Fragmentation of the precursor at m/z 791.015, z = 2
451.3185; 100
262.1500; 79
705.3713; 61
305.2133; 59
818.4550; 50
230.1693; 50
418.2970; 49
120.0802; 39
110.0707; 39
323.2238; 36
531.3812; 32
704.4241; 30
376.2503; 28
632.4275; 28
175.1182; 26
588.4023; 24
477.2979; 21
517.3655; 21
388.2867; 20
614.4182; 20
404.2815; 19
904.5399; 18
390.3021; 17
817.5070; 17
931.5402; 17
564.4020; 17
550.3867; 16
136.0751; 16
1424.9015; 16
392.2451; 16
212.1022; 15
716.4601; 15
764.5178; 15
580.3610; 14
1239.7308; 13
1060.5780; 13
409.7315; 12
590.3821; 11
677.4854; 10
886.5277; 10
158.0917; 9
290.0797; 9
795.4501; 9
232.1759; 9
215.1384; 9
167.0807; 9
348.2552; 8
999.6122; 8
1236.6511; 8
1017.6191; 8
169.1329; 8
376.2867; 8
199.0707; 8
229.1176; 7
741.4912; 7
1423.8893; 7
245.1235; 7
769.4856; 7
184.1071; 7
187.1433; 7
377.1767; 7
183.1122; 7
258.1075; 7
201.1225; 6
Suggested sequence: [+304.2071]-ATLNLSLLK[+304.2071] 99%
Share of listed intensity explained: 28%
From protein: Thiosulfate sulfurtransferase (Tst, P52196)
Residues: 155-163
Organism: Mus musculus
Measured neutral mass: 1580.015 Da
Order taken from the database: none
Fragment matches:
451.32	y1
305.21	intact tag
704.42	b4
376.25	b1
477.30	b2
904.54	b6
817.51	b5
564.40	y2
764.52	y4
590.38	b3
677.49	y3
886.53	b6-H2O
348.26	a1
999.61	b7-H2O
1017.62	b7
Probably co-isolated: [+304.2071]-SPSELLEIC[+57.0215]ELSQEK[+304.2071] (3+), giving y2 580.36, b4 705.37, y4 795.45, b5 818.46, b6 931.54, b7 1060.58

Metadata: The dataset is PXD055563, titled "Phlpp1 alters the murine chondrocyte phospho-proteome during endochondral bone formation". The origin of the sample is Mus musculus. Conditions of this sample: material: chondrocytes; extract: total protein (unenriched); fraction: 11. Enzymatic digestion was performed using trypsin. The mass spectrometer used for acquisition was Orbitrap Fusion Lumos.